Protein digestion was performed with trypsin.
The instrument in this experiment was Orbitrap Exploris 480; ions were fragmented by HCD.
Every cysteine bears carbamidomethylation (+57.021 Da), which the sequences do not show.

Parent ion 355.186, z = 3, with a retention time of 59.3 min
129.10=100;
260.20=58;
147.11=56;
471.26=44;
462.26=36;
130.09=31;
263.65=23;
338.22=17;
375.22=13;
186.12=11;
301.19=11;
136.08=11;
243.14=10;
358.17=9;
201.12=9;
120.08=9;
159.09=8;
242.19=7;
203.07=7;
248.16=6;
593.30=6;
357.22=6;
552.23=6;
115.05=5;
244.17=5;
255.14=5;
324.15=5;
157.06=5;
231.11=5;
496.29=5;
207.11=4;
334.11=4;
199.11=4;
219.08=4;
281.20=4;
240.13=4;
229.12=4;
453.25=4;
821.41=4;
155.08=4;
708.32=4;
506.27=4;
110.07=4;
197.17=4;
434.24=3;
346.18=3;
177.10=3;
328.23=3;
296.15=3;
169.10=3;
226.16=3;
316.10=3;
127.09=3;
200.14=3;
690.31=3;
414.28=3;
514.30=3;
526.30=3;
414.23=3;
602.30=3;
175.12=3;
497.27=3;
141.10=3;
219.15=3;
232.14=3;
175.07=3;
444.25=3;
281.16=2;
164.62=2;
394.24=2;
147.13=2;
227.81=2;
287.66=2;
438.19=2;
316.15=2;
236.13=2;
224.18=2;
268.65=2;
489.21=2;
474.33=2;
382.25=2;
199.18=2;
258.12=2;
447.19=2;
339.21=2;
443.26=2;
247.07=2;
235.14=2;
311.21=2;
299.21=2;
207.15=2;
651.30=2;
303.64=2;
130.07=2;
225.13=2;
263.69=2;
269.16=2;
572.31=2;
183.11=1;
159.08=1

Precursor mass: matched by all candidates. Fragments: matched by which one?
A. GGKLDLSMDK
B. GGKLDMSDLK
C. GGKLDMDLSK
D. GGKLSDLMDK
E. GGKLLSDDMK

B, which is GGKLDMSDLK. Matched b and y ions by option: 8 for A, 12 for B, 10 for C, 7 for D and 5 for E.

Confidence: 99%
Fragment matches:
m/z 147.11: y1
m/z 260.20: y2
m/z 375.22: y3
m/z 462.26: y4
m/z 593.30: y5
m/z 708.32: y6
m/z 821.41: y7
m/z 115.05: b2
m/z 243.14: b3
m/z 471.26: b5
m/z 236.13: b5++
m/z 602.30: b6
m/z 129.10: y1-H2O
m/z 130.09: y1-NH3
m/z 242.19: y2-H2O
m/z 357.22: y3-H2O
m/z 444.25: y4-H2O
m/z 690.31: y6-H2O
m/z 225.13: b3-H2O
m/z 338.22: b4-H2O
m/z 453.25: b5-H2O
m/z 443.26: a5
m/z 175.07: int. SD-CO
m/z 186.12: int. GK
m/z 201.12: int. LD-CO
m/z 203.07: int. SD
m/z 219.08: int. MS
m/z 229.12: int. LD
m/z 247.07: int. DM
m/z 299.21: int. GKL
m/z 316.10: int. DMS-H2O
m/z 334.11: int. DMS
m/z 447.19: int. LDMS
Further peaks fit a co-eluting peptide: HWGGNVLGPK (3+), giving y2 244.17, y3 301.19, b2 324.15, b4 438.19, b5 552.23, b6 651.30